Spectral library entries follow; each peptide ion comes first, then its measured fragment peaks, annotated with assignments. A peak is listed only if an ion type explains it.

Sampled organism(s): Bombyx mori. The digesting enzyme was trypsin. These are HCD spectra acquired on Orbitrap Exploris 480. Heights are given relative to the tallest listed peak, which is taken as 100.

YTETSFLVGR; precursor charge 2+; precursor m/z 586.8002
```
136.076, int 100 = imm Y
175.119, int 21 = y1
232.141, int 12 = y2
237.124, int 49 = a2
247.108, int 19 = b2-H2O
265.119, int 12 = b2
444.297, int 11 = y4
591.366, int 14 = y5
678.398, int 29 = y6
779.445, int 41 = y7
890.476, int 11 = y8-H2O
908.486, int 54 = y8
1009.535, int 24 = y9
```
Chance of being right: 99%

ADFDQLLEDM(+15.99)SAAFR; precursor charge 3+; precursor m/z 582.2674
```
159.076, int 34 = a2
175.119, int 68 = y1
187.071, int 33 = b2
322.188, int 26 = y2
393.226, int 62 = y3
464.263, int 48 = y4
533.285, int 26 = y5-H2O
551.296, int 100 = y5
634.333, int 30 = y6-CH4SO
749.362, int 44 = y7-CH4SO
813.358, int 31 = y7
878.405, int 48 = y8-CH4SO
942.399, int 32 = y8
991.484, int 26 = y9-CH4SO
```
Chance of being right: 99%

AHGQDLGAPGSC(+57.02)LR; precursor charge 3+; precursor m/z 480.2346
```
155.082, int 11 = int. PG
158.093, int 5 = y1-NH3
169.097, int 10 = int. AP
175.120, int 20 = y1
209.104, int 22 = b2
266.126, int 6 = b3
288.204, int 6 = y2
336.169, int 7 = y6-H2O++
345.175, int 89 = y6++
394.184, int 5 = b4
438.173, int 5 = int. HGQD
448.235, int 5 = y3
491.201, int 9 = b5-H2O
509.212, int 26 = b5
535.268, int 16 = y4
592.289, int 87 = y5
622.298, int 5 = b6
651.322, int 8 = a7
661.309, int 6 = b7-H2O
672.317, int 9 = y6-NH3
679.318, int 46 = b7
689.342, int 100 = y6
722.363, int 9 = a8
750.357, int 14 = b8
817.399, int 8 = y8
```
Chance of being right: 99%

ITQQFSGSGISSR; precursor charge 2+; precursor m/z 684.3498
```
175.119, int 19 = y1
187.144, int 18 = a2
197.129, int 16 = b2-H2O
215.140, int 13 = b2
230.114, int 19 = int. TQ
257.125, int 17 = int. QQ
325.188, int 19 = b3-H2O
349.185, int 18 = y3
358.174, int 11 = int. TQQ
471.260, int 9 = b4
519.287, int 19 = y5
568.279, int 29 = y11-H2O++
606.323, int 13 = y6
663.344, int 43 = y7
750.375, int 98 = y8
897.445, int 100 = y9
1008.482, int 16 = y10-NH3
1025.503, int 67 = y10
1136.533, int 13 = y11-NH3
1153.562, int 23 = y11
1254.615, int 10 = y12
```
Chance of being right: 99%